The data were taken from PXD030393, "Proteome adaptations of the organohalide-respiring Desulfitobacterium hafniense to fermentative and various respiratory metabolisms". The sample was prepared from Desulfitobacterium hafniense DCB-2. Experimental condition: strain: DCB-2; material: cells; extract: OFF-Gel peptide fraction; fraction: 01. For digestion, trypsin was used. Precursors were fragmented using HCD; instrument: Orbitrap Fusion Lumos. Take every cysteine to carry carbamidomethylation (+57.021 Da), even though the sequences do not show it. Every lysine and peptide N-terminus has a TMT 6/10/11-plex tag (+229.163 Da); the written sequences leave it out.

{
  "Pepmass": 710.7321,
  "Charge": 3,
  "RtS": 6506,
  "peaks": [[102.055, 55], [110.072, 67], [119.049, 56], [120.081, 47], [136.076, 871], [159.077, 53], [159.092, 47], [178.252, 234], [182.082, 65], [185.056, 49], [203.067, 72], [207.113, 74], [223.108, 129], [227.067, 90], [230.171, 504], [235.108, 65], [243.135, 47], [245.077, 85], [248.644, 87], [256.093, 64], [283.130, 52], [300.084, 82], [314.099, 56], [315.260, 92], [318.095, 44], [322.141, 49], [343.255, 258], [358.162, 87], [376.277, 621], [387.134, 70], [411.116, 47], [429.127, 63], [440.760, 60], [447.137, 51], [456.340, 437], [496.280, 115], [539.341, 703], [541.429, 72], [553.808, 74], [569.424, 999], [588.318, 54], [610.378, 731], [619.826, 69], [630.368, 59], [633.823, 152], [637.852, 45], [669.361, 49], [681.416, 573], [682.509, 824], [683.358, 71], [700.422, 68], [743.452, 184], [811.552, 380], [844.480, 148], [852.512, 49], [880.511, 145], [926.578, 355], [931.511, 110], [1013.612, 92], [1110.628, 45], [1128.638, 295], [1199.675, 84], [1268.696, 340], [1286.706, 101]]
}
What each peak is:
y_1 +K 376.277
y_2 +Y 539.341
y_3 +A 610.378
y_4 +A 681.416
y_5 +Y 844.480
y_6 +S 931.511
b_1 +L 343.255
b_2 +L 456.340
b_3 +L 569.424
b_4 +I 682.509
b_5 +E 811.552
b_6 +D 926.578
b_7 +S 1013.612
b_8 +N(deam) 1128.638
b_9 +A 1199.675
b_10 +S 1286.706
b_8-H2O 1110.628
b_10-H2O 1268.696
a_1 315.260
a_3 541.429
AS internal 159.077
DS-H2O internal 185.056
DS internal 203.067
YA-CO internal 207.113
ED-H2O internal 227.067
YA internal 235.108
IE internal 243.135
ED internal 245.077
DSN(deam)-H2O internal 300.084
DSN(deam) internal 318.095
ASY internal 322.141
IED internal 358.162
EDSN(deam) internal 447.137
imm. E 102.055
imm. Y 136.076
tag ion 230.171
Hits: {"LLLIEDSN(deam)ASYAAYK": "99%"}
Elemental formula: C92[13C]8H158N18[15N]2O30 | Precursor error: +3.9 ppm | Share of listed intensity explained: 81% | Bond coverage: 14 of 14 | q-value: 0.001 | From protein: Extracellular solute-binding protein family 5 (Dhaf_3016, B8FZX8) | Location: 247-261 | Neutral mass: 2129.174 Da | Order not fixed by the main ion series: none